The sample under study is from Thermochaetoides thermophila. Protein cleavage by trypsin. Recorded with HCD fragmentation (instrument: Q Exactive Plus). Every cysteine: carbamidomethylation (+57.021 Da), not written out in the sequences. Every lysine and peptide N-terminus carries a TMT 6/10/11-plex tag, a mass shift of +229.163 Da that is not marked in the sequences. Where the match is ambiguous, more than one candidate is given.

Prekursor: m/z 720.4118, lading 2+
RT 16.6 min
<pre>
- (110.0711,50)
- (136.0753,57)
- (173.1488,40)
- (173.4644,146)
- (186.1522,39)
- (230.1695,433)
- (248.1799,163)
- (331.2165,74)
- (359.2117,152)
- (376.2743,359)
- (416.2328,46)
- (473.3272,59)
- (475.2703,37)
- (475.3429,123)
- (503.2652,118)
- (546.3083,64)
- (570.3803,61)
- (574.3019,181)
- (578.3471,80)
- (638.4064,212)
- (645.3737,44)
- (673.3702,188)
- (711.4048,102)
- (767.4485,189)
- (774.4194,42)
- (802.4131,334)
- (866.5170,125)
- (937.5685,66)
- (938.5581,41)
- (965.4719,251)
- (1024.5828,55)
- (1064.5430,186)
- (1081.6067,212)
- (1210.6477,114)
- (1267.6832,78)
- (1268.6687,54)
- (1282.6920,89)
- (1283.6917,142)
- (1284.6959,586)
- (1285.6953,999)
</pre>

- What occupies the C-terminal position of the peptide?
  K, that is, lysine.

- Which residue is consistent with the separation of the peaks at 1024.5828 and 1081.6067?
  The residue matching the gap of 57.0239 is glycine (G), residue mass 57.0215.

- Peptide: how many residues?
  The peptide is 9 residues long.

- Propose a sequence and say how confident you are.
  1. EGSAVEYVK 0.99

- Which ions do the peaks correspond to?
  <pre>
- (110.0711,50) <none>
- (136.0753,57) <immonium Y>
- (173.1488,40) <none>
- (173.4644,146) <none>
- (186.1522,39) <none>
- (230.1695,433) <intact tag>
- (248.1799,163) <none>
- (331.2165,74) <a1>
- (359.2117,152) <b1>
- (376.2743,359) <y1>
- (416.2328,46) <b2>
- (473.3272,59) <none>
- (475.2703,37) <a3>
- (475.3429,123) <y2>
- (503.2652,118) <b3>
- (546.3083,64) <a4>
- (570.3803,61) <none>
- (574.3019,181) <b4>
- (578.3471,80) <none>
- (638.4064,212) <y3>
- (645.3737,44) <a5>
- (673.3702,188) <b5>
- (711.4048,102) <precursor-H2O²⁺>
- (767.4485,189) <y4>
- (774.4194,42) <a6>
- (802.4131,334) <b6>
- (866.5170,125) <y5>
- (937.5685,66) <none>
- (938.5581,41) <none>
- (965.4719,251) <b7>
- (1024.5828,55) <y7>
- (1064.5430,186) <b8>
- (1081.6067,212) <y8>
- (1210.6477,114) <none>
- (1267.6832,78) <none>
- (1268.6687,54) <none>
- (1282.6920,89) <none>
- (1283.6917,142) <none>
- (1284.6959,586) <none>
- (1285.6953,999) <none>
</pre>

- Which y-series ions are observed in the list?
  y1, y2, y3, y4, y5, y7 and y8.

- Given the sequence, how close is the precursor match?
  Theoretical m/z 720.4109; mass error +1.2 ppm.

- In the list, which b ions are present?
  b1, b2, b3, b4, b5, b6, b7 and b8.

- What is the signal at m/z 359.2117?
  m/z 359.2117, ion b1, the first residue (E), charge 1+.